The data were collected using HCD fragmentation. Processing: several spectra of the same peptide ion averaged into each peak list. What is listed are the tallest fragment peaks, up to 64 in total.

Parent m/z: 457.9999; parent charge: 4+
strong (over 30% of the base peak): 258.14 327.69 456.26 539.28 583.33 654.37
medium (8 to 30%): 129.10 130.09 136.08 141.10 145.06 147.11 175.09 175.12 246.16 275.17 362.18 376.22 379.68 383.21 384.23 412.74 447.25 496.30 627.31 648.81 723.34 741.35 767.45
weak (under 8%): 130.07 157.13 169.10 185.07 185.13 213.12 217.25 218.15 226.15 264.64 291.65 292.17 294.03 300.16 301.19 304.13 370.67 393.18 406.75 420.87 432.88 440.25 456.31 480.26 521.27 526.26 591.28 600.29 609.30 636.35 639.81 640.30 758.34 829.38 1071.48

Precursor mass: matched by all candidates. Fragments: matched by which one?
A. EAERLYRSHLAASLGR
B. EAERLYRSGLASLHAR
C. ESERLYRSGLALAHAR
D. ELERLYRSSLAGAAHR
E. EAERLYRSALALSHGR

B - EAERLYRSGLASLHAR. How many b and y ions does each candidate match? 4 for A, 13 for B, 4 for C, 5 for D and 4 for E.

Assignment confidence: very strong
Peak identities:
m/z 136.08: immonium Y
m/z 145.06: SG internal
m/z 157.13: LA-CO internal
m/z 175.12: y1
m/z 185.13: LA internal
m/z 246.16: y2
m/z 258.14: SGL internal
m/z 291.65: b5-NH3 2+
m/z 292.17: y5 2+
m/z 300.16: b5 2+
m/z 327.69: y6 2+
m/z 383.21: y3
m/z 384.23: y7 2+
m/z 412.74: y8 2+
m/z 447.25: y9-H2O 2+
m/z 456.26: y9 2+
m/z 496.30: y4
m/z 583.33: y5
m/z 636.35: y6-H2O
m/z 654.37: y6
m/z 767.45: y7